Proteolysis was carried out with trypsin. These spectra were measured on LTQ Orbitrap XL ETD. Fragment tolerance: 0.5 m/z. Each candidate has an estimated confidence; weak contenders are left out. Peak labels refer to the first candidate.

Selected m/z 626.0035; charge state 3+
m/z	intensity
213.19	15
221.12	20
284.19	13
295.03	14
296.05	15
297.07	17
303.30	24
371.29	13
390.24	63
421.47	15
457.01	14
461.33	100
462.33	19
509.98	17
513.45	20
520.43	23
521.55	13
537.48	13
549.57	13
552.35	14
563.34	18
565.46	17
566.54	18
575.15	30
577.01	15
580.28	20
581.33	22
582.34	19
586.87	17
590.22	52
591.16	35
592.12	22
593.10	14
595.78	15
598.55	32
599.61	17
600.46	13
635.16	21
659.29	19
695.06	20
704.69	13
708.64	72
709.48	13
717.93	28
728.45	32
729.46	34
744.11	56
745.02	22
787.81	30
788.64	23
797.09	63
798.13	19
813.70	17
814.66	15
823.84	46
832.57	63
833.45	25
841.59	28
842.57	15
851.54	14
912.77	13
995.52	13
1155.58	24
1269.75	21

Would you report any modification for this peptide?
None to report.

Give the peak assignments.
213.19 -> b2, 284.19 -> b3, 303.30 -> y3, 390.24 -> y4, 457.01 -> b9²⁺, 461.33 -> y5, 462.33 -> y5 iso1, 565.46 -> b6, 575.15 -> y11²⁺, 635.16 -> b12²⁺, 708.64 -> b13²⁺, 728.45 -> b7, 744.11 -> b14²⁺, 797.09 -> y15²⁺, 832.57 -> y16²⁺, 841.59 -> b8, 842.57 -> b8 iso1, 851.54 -> b17²⁺, 1155.58 -> b11

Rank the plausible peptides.
LVAPPSYIADQLFASAGR
Estimated confidence: 0.99
Other possibilities: none

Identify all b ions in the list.
b2, b3, b6, b7, b8, b9, b11, b12, b13, b14 and b17.

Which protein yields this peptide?
3-ketoacyl-CoA reductase (TCDM_06071, V5BCN8), residues 256 to 273.